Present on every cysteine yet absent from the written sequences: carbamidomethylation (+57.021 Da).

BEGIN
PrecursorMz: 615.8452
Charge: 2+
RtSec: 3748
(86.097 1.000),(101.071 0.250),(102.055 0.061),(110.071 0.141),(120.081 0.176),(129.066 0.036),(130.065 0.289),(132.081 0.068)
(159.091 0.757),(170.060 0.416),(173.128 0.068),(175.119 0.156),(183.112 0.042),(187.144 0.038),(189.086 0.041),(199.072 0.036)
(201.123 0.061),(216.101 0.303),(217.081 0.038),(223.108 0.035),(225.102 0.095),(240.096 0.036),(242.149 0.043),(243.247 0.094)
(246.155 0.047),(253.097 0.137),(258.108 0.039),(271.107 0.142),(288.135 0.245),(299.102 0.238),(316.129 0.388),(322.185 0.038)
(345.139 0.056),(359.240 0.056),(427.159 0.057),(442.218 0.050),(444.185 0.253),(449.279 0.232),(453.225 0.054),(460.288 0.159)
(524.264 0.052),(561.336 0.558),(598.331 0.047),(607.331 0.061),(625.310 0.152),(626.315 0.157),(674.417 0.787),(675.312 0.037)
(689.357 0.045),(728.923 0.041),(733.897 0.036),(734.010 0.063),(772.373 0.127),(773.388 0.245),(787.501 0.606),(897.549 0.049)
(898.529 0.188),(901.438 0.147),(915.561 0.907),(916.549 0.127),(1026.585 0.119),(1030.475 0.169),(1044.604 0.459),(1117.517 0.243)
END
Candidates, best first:
1. WEQLLTTIAR | 0.99
PTMs: none
Precursor error: -0.8 ppm
Bonds covered: 9 of 9
Precursor neutral mass: 1229.676 Da
Marked peaks: 86.097 imm(L/I), 101.071 imm(Q), 102.055 imm(E), 159.091 imm(W), 175.119 y1, 240.096 int(EQ-H2O), 242.149 int(QL), 246.155 y2, 258.108 int(EQ), 288.135 a2, 316.129 b2, 359.240 y3, 427.159 b3-NH3, 444.185 b3, 449.279 y8-H2O++, 460.288 y4, 561.336 y5, 607.331 precursor-NH3++, 674.417 y6, 787.501 y7, 897.549 y8-H2O, 898.529 y8-NH3, 915.561 y8, 1026.585 y9-H2O, 1044.604 y9

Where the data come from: The specimen is from Homo sapiens. Conditions of this sample: strain: HCA2-hTert; material: primary fibroblasts; genotype: ATG7 knockout; treatment: heavy SILAC labeling (13C6 Arg, 13C6 Lys); time: 6 days of labeling; medium: SILAC MEM with 15% dialyzed FBS; setting: confluent quiescent culture. Fragmented by HCD.